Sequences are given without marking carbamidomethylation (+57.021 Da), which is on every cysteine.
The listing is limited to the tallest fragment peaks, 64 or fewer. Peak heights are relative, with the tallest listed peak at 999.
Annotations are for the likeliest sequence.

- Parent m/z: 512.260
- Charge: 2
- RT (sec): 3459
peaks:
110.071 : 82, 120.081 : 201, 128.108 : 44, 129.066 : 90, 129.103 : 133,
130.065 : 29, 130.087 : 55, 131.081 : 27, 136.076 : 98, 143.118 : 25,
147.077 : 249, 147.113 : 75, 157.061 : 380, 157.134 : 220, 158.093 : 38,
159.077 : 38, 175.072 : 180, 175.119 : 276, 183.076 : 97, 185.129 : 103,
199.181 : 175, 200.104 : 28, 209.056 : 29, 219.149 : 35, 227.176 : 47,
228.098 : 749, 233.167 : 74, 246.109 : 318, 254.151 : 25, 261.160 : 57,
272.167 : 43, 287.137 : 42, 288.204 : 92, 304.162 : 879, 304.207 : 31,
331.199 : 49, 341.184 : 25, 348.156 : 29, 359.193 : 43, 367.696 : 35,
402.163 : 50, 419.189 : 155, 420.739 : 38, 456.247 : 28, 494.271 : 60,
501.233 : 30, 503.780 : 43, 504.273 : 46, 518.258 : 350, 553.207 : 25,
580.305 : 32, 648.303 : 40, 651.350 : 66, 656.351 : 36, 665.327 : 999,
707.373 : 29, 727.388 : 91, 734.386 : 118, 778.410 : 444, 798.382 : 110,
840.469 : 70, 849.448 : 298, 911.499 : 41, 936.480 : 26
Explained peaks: 175.12 y1 +R, 304.16 y2 +E, 419.19 y3 +D, 518.26 y4 +V, 665.33 y5 +F, 778.41 y6 +L, 849.45 y7 +A, 936.48 y8 +S, 175.07 b2 +SS, 246.11 b3 +A, 359.19 b4 +L, 158.09 y1-NH3, 287.14 y2-NH3, 402.16 y3-NH3, 501.23 y4-NH3, 648.30 y5-NH3, 157.06 b2-H2O, 228.10 b3-H2O, 341.18 b4-H2O, 147.08 a2, 331.20 a4, 131.08 int(SA-CO), 157.13 int(AL-CO), 159.08 int(SA), 185.13 int(AL), 233.17 int(LF-CO), 261.16 int(LF), 120.08 immonium F
Peptide call: SSALFVDER (very strong, 99%)
Mods: none
Calculated monoisotopic mass: 1022.5033 Da
Cleavages seen: 8 of 8
Source protein: Serpin-7 (100272173, C0J8F8)
Organism: Bombyx mori
Measured neutral mass: 1022.505 Da
Residues the ladder does not order: none

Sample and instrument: The sample derives from Bombyx mori. Protease: trypsin. The instrument was Orbitrap Exploris 480, and the fragmentation method was HCD.